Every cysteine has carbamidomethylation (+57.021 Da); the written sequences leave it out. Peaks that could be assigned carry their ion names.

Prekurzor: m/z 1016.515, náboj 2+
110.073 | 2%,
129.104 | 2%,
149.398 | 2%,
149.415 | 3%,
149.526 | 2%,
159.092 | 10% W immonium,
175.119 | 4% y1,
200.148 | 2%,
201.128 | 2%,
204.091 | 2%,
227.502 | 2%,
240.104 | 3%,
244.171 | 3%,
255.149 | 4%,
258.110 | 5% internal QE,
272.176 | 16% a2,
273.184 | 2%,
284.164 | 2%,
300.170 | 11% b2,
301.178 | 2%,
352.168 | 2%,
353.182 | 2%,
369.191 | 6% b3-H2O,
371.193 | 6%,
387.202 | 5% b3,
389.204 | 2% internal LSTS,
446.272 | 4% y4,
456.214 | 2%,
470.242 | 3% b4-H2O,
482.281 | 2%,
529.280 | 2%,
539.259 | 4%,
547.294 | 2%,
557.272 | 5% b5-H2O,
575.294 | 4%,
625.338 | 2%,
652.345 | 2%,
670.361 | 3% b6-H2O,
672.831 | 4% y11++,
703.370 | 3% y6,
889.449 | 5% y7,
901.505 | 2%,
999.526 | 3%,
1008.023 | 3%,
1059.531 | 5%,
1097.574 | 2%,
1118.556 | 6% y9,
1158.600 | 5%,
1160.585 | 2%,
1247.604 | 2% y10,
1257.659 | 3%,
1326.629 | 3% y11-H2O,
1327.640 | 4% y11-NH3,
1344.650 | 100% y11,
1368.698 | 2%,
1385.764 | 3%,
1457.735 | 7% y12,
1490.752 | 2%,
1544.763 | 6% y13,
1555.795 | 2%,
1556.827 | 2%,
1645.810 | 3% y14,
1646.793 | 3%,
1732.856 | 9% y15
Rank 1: WLSTSIPETQWQESLAR
Match probability: 99%
Formula: C91H138N24O29 | Calculated monoisotopic mass: 2031.0062 Da | Share of listed intensity explained: 69% | Source protein: Fatty acid synthase (FASN, Q71SP7) | Protein positions: 712-728 | Protein's organism: Bos taurus | Measured neutral mass: 2031.015 Da | Residues whose order the peaks leave open: W1-L2, T9-Q10, Q12-E13, S14-A16

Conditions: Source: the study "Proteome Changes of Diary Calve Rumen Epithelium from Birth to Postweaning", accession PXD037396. Derived from Bos taurus. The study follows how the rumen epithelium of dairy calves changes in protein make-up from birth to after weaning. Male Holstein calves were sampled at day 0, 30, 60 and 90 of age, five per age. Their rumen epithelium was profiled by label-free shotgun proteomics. Rumen epithelium ground in liquid nitrogen, lysed in urea buffer, reduced, alkylated, acetone precipitated, trypsin digested and C18 desalted. Label-free nanoLC-MS/MS on a C18 column with a Q Exactive HF, data-dependent top-40 HCD. Sample details: strain: Holstein; material: rumen epithelium. Protein cleavage by trypsin. Peptides were fragmented with HCD and the spectra were recorded on Q Exactive HF.